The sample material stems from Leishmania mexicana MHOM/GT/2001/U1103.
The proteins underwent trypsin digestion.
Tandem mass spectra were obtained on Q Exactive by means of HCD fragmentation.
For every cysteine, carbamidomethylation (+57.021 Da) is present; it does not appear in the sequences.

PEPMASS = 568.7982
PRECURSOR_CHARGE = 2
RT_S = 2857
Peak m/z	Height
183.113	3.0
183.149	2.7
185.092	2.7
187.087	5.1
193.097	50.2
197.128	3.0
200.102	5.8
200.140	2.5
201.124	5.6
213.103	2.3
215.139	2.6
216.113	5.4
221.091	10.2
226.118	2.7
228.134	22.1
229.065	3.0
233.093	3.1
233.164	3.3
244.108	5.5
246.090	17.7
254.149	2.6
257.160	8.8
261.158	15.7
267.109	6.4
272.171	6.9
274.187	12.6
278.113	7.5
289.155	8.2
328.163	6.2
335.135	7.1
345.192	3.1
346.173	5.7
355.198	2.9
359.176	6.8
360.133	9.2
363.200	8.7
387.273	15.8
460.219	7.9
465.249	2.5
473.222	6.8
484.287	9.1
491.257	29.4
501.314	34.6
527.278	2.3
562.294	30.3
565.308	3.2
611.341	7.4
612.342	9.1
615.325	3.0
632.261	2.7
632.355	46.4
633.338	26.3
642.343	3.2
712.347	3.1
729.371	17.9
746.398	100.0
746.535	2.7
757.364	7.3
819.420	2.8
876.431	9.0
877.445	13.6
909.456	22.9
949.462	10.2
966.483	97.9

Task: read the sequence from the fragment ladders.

For the precursor at m/z 568.7982 in charge state 2+, the neutral mass is 1135.582 Da.

y series, reading in from the C-terminus, initial value water plus a proton (19.018):
y2 274.187: +255.169 = perhaps R + V (order unknown)
y3 387.273: +113.086 = L/I
y4 501.314: +114.041 = N
y5 632.355: +131.041 = M
y6 746.398: +114.043 = N
y7 909.456: +163.058 = Y
y8 966.483: +57.027 = G
From: last y ion; to: whole peptide (MH+); difference: 170.11 = perhaps A + V, or G + L/I (order unknown)

Reading, N- to C-terminus: [gap 170.11]GYNMNL[gap 255.169] (unresolved stretches are given as masses). L is written for L/I.

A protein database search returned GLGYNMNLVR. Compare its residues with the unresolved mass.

170.11 = GL (calculated 170.106)
255.169 = VR (calculated 255.170)
Whole peptide: calculated 1135.581 Da, measured 1135.582.

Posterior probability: 0.99
Peak labels:
mz,ion
193.097,internal GY-CO
200.140,a3
221.091,internal GY
228.134,b3
246.090,internal NM
257.160,y2-NH3
274.187,y2
278.113,internal YN
335.135,internal GYN
359.176,internal MNL
360.133,internal NMN
387.273,y3
484.287,y4-NH3
501.314,y4
615.325,y5-NH3
632.355,y5
729.371,y6-NH3
746.398,y6
909.456,y7
949.462,y8-NH3
966.483,y8